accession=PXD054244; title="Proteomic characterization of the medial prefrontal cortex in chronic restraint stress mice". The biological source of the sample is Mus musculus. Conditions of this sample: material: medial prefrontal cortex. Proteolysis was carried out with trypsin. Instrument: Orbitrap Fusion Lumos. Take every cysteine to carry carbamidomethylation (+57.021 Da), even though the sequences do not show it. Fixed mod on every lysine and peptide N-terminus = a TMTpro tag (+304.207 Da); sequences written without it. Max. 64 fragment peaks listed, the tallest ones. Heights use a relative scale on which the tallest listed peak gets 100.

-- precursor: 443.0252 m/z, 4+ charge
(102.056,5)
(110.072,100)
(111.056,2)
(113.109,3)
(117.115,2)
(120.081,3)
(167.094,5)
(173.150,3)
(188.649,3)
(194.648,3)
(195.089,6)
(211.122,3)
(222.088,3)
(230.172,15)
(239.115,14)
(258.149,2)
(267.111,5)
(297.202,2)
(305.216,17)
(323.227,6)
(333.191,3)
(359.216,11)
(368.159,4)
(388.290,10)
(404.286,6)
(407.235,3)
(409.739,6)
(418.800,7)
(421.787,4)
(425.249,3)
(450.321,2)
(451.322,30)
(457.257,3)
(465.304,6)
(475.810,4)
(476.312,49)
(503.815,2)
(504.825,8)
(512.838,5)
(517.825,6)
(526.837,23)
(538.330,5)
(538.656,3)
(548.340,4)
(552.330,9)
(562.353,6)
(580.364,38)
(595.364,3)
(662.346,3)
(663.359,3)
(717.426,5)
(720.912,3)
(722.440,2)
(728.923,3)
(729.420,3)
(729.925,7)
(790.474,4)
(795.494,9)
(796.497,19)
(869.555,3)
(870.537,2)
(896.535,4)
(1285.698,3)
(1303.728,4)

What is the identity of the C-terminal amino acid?
Lysine (K)

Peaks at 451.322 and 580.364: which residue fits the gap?
Delta = 129.042; match: glutamate (E) (residue mass 129.043).

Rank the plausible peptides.
VKDTHEK
How sure: 99%

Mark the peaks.
imm(E) 102.056
imm(H) 110.072
int. TH-CO 211.122
int. TH 239.115
int. HE 267.111
tag ion 305.216
y(3)^2 359.216
int. THE 368.159
b(1) 404.286
y(4)^2 409.739
b(2)^2 418.800
y(1) 451.322
b(3)^2 476.312
b(4)-H2O^2 517.825
b(4)^2 526.837
int. KD 548.340
y(2)-H2O 562.353
y(2) 580.364
b(5)^2 595.364
y(3) 717.426

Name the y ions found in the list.
y1, y2, y3 and y4.

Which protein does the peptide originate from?
Protein SON (Son, Q9QX47), residues 1821 to 1827.

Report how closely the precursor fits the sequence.
Theoretical m/z = 443.0239, thus error = +2.9 ppm.